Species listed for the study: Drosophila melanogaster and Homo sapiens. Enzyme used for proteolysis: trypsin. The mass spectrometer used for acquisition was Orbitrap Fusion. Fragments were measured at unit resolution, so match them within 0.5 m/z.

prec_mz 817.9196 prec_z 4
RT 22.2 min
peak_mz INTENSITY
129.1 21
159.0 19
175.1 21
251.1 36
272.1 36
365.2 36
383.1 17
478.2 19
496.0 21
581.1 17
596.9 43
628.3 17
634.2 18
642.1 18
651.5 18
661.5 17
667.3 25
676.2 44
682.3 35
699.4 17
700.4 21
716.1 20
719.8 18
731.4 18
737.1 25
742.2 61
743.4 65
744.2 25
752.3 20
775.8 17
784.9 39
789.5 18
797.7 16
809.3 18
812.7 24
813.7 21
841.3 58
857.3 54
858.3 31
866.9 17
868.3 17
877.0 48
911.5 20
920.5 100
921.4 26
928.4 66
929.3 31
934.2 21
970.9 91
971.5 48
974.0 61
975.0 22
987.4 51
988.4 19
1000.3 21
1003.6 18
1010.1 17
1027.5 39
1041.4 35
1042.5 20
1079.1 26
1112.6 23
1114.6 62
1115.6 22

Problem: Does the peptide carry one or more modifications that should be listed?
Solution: None.

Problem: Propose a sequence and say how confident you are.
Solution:
#1 LHNIRPPDAASEVKDSDTPIALADNGGLEPR	99%

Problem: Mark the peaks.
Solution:
175.1  y1
251.1  b2
272.1  y2
365.2  b3
478.2  b4
628.3  y6
634.2  b5
651.5  b12++
682.3  b19+++
719.8  b20+++
731.4  b6
742.2  y7
743.4  b21+++
752.3  y22+++
857.3  y8
858.3  y8 iso1
928.4  y9
929.3  y9 iso1
974.0  b18++
1041.4  y10
1042.5  y10 iso1
1079.1  b20++
1112.6  y11
1114.6  b21++

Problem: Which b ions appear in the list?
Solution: b2, b3, b4, b5, b6, b12, b18, b19, b20 and b21.

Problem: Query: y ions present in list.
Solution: y1, y2, y6, y7, y8, y9, y10, y11 and y22.

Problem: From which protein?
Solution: FI23914p1 (HIPP1, Q9VPB0, Drosophila melanogaster), residues 78 to 108 (not unique: other genes encoding it, 2).

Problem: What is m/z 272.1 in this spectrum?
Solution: Ion: y2. m/z: 272.1. Corresponds to the last 2 residues (PR), charge 1+.